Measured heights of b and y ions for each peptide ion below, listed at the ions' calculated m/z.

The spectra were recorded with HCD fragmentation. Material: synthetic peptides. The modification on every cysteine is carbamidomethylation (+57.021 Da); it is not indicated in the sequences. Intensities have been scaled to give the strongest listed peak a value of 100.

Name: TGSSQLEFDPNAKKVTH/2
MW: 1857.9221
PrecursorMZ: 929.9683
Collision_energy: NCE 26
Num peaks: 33
156.077 37 y(1)+
159.076 2 b(2)+
246.108 5 b(3)+
257.124 38 y(2)+
333.140 3 b(4)+
356.193 11 y(3)+
461.199 13 b(5)+
484.288 14 y(4)+
574.283 13 b(6)+
612.383 8 y(5)+
683.420 4 y(6)+
699.872 3 y(12)++
703.326 14 b(7)+
752.376 3 b(14)++
763.902 6 y(13)++
797.463 1 y(7)+
801.910 11 b(15)++
807.418 9 y(14)++
850.394 8 b(8)+
850.934 11 y(15)++
852.434 18 b(16)++
879.444 4 y(16)++
894.516 100 y(8)+
965.421 44 b(9)+
1009.543 20 y(9)+
1156.611 23 y(10)+
1247.554 2 b(12)+
1285.654 21 y(11)+
1375.649 2 b(13)+
1398.738 10 y(12)+
1503.744 5 b(14)+
1602.812 9 b(15)+
1703.860 7 b(16)+

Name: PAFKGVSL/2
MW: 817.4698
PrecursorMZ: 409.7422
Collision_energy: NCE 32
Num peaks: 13
132.102 77 y(1)+
169.097 81 b(2)+
219.134 100 y(2)+
251.145 4 b(5)++
300.679 6 b(6)++
316.166 30 b(3)+
344.195 4 b(7)++
444.261 21 b(4)+
501.282 42 b(5)+
600.350 25 b(6)+
650.387 49 y(6)+
687.382 14 b(7)+
721.424 64 y(7)+

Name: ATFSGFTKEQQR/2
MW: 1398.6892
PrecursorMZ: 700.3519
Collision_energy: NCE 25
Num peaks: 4
540.775 33 y(9)++
614.309 100 y(10)++
789.421 33 y(6)+
993.511 33 y(8)+

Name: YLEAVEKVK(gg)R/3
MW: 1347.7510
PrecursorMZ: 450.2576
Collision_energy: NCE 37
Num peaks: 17
175.119 40 y(1)+
277.155 17 b(2)+
322.714 27 y(4)++
387.235 21 y(5)++
406.197 3 b(3)+
417.257 46 y(2)+
436.769 30 y(6)++
472.288 35 y(7)++
477.234 1 b(4)+
516.325 83 y(3)+
536.809 20 y(8)++
593.351 7 y(9)++
644.420 81 y(4)+
773.463 100 y(5)+
872.531 29 y(6)+
943.568 23 y(7)+
1072.611 4 y(8)+

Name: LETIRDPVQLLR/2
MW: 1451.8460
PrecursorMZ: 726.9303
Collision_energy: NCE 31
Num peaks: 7
175.119 27 y(1)+
243.134 9 b(2)+
605.867 36 y(10)++
725.467 100 y(6)+
728.394 82 b(6)+
840.494 9 y(7)+
1278.742 9 b(11)+

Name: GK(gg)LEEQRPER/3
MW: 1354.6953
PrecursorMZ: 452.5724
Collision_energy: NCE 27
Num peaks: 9
175.119 2 y(1)+
300.167 4 b(2)+
343.191 8 y(5)++
401.214 1 y(3)+
407.712 5 y(6)++
413.251 1 b(3)+
472.233 22 y(7)++
528.775 100 y(8)++
649.844 3 y(9)++

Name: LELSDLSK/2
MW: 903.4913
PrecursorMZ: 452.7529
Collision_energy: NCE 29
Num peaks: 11
147.113 8 y(1)+
234.145 19 y(2)+
243.134 45 b(2)+
331.690 1 y(6)++
347.229 13 y(3)+
356.218 1 b(3)+
462.256 7 y(4)+
549.288 31 y(5)+
558.277 1 b(5)+
662.372 100 y(6)+
791.415 45 y(7)+